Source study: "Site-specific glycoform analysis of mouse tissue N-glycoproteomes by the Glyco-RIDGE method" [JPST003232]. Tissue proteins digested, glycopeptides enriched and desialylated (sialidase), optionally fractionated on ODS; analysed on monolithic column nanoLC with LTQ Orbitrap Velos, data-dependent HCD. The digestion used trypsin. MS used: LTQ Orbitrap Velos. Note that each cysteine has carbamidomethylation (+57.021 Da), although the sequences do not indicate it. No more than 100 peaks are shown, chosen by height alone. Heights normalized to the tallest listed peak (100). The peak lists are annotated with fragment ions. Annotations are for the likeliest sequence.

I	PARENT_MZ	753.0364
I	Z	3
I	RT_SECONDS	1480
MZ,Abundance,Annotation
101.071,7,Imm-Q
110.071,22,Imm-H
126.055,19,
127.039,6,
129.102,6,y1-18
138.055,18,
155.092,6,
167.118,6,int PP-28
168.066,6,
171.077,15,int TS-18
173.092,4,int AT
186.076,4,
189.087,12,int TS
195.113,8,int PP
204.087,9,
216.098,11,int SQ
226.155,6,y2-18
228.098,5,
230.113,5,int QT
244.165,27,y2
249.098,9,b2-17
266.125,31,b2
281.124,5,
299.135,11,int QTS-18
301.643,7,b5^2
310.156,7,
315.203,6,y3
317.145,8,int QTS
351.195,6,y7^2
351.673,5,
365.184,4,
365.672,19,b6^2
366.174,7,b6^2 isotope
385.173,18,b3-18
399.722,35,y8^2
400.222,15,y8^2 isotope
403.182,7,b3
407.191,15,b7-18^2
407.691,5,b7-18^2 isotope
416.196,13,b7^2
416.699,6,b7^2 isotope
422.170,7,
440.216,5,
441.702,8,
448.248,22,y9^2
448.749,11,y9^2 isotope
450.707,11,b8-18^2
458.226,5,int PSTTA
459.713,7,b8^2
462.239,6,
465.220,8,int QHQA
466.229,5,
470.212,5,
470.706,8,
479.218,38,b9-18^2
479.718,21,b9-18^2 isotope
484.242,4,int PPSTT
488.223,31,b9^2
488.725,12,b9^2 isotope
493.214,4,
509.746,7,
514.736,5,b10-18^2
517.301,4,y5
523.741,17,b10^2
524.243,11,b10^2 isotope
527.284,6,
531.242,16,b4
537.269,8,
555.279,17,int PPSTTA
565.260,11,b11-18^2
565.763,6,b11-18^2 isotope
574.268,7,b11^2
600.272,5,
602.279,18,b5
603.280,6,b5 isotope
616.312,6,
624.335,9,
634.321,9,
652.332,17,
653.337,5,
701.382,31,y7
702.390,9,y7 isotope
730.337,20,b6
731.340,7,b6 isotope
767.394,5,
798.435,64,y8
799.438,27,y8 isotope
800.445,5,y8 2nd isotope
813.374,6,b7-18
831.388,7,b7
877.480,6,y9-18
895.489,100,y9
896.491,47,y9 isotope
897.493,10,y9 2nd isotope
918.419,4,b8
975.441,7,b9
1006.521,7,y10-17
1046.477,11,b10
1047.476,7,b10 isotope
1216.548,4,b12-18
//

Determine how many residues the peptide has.
Residues: 22.

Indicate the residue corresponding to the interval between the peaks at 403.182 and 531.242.
The distance between the peaks is 128.060, which fits the residue mass of glutamine (Q), 128.059.

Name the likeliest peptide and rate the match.
HQHQAQTSGATSQPPPSTTAPK
Confidence: 99%

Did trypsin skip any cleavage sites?
It has none.